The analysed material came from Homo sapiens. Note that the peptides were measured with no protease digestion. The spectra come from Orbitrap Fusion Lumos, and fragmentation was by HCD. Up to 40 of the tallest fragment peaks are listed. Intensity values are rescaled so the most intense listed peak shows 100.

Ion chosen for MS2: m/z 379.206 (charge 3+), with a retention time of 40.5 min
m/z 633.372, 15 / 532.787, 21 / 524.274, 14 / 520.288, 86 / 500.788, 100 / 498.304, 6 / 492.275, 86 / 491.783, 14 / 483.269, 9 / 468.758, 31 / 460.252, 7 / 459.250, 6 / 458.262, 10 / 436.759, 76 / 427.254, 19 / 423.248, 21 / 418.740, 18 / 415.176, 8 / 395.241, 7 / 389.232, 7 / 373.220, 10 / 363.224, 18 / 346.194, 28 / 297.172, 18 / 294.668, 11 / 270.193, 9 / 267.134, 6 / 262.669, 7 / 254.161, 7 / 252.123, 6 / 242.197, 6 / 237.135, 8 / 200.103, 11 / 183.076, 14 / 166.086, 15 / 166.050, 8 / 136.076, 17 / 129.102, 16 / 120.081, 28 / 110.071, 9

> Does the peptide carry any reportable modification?
Yes. Modification entry: oxidation on M3.

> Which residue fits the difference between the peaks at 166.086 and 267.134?
A gap of 101.048 fits threonine (T), residue mass 101.048.

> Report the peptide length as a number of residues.
9 residues in total.

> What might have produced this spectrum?
AQM[Oxidation]RLPRTF (0.99)

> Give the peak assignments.
120.081 -> immonium F, 166.086 -> y1, 183.076 -> b2-17, 200.103 -> b2, 252.123 -> b4^2, 267.134 -> y2, 395.241 -> y6^2, 436.759 -> y7-64^2, 468.758 -> y7^2, 500.788 -> y8-64^2, 520.288 -> y4, 524.274 -> y8-17^2, 532.787 -> y8^2, 633.372 -> y5

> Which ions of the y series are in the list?
y1, y2, y4, y5, y6, y7 and y8.